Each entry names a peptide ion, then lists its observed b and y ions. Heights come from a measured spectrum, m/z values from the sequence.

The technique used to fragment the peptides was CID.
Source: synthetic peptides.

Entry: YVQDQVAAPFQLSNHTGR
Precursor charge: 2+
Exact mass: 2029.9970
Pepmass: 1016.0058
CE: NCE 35
1156.586 [100] = y10
1227.623 [39] = y11
1298.660 [38] = y12
875.426 [24] = b8
671.322 [11] = y6
763.397 [10] = y14^2+
1397.728 [9] = y13
784.406 [7] = y7
912.465 [7] = y8
804.389 [6] = b7
733.352 [5] = b6
884.940 [5] = y16^2+
391.198 [3] = b3
470.247 [3] = y4
506.225 [3] = b4
584.290 [3] = y5
820.911 [3] = y15^2+
1360.690 [3] = b12
1525.787 [3] = y14
578.797 [2] = y10^2+
634.283 [2] = b5
649.834 [2] = y12^2+
972.479 [2] = b9
1119.547 [2] = b10
1640.814 [2] = y15
1698.823 [2] = b15
530.270 [1] = y9^2+
1059.533 [1] = y9
1247.605 [1] = b11
1856.893 [1] = b17

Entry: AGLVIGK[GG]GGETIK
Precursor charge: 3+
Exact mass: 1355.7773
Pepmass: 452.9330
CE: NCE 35
508.790 [100] = y9^2+
558.325 [82] = y10^2+
434.256 [55] = b9^2+
614.867 [45] = y11^2+
604.330 [38] = y6
341.218 [26] = b4
605.843 [24] = b12^2+
423.738 [17] = y7^2+
242.150 [16] = b3
643.377 [16] = y12^2+
547.309 [15] = y5
549.301 [11] = b11^2+
377.235 [7] = b7^2+
260.197 [5] = y2
405.745 [5] = b8^2+
302.669 [4] = y6^2+
511.324 [4] = b6
147.113 [3] = y1
361.245 [3] = y3
490.287 [3] = y4
498.777 [3] = b10^2+
129.066 [2] = b2
274.158 [2] = y5^2+
753.462 [2] = b7

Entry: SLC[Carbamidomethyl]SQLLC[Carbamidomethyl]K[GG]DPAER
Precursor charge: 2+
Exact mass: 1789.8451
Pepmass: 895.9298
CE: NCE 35
472.251 [100] = y4
989.447 [60] = y7
1102.531 [39] = y8
1319.608 [35] = b10
829.416 [23] = y6
587.278 [22] = y5
1215.615 [19] = y9
1204.581 [11] = b9
689.329 [9] = b6
795.872 [9] = y12^2+
672.340 [8] = y10^2+
802.413 [7] = b7
962.443 [6] = b8
1430.706 [6] = y11
1616.741 [5] = b13
576.245 [3] = b5
715.856 [3] = y11^2+
1343.674 [3] = y10
304.162 [2] = y2
361.154 [2] = b3
375.199 [2] = y3
744.353 [2] = b12^2+
448.186 [1] = b4
608.311 [1] = y9^2+
852.414 [1] = y13^2+
1487.698 [1] = b12

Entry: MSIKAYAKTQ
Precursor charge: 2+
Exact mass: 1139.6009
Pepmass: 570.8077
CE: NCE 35
681.357 [100] = y6
893.491 [61] = b8
610.320 [56] = y5
809.452 [40] = y7
497.773 [38] = b9^2+
461.771 [34] = y8^2+
765.396 [33] = b7
248.124 [27] = y2
405.229 [27] = y7^2+
531.296 [27] = b5
447.256 [26] = y4
994.539 [24] = b9
505.287 [22] = y9^2+
694.359 [20] = b6
376.219 [15] = y3
460.259 [12] = b4
332.164 [6] = b3
922.536 [6] = y8
219.080 [5] = b2
1009.568 [5] = y9
305.663 [2] = y5^2+